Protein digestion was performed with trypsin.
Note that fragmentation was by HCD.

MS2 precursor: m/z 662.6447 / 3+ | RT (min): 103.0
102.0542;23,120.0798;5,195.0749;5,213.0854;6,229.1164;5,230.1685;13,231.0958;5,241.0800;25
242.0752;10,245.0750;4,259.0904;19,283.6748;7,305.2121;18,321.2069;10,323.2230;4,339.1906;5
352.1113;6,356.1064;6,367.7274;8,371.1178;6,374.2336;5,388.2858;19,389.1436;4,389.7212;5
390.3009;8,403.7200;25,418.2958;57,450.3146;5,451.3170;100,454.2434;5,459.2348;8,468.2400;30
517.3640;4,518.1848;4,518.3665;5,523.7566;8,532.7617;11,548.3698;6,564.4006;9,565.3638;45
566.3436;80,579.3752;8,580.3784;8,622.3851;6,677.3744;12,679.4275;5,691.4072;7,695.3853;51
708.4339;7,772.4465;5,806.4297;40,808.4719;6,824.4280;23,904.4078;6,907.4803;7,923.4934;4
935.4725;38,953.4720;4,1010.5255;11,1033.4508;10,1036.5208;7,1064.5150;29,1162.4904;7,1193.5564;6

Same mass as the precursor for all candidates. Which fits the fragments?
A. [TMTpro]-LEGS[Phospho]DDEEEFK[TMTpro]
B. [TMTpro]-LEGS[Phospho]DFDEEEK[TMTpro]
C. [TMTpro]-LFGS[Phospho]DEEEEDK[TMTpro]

The answer is C. Matched b and y ions stand at 2 for A, 4 for B and 12 for C.

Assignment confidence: 0.99
Marked peaks: imm E 102.05; imm F 120.08; internal EE-CO 231.10; internal EE-H2O 241.08; internal DE 245.08; internal EE 259.09; y2²⁺ 283.67; cleaved tag 305.21; y3-H2O²⁺ 339.19; a1 390.30; b1 418.30; y1 451.32; b2 565.36; y2 566.34; b3 622.39; y3-H2O 677.37; b4-H3PO4 691.41; y3 695.39; b5-H3PO4 806.43; y4 824.43; b5 904.41; b6-H3PO4 935.47; y5 953.47; b6 1033.45; b7-H3PO4 1064.52; b7 1162.49; b8-H3PO4 1193.56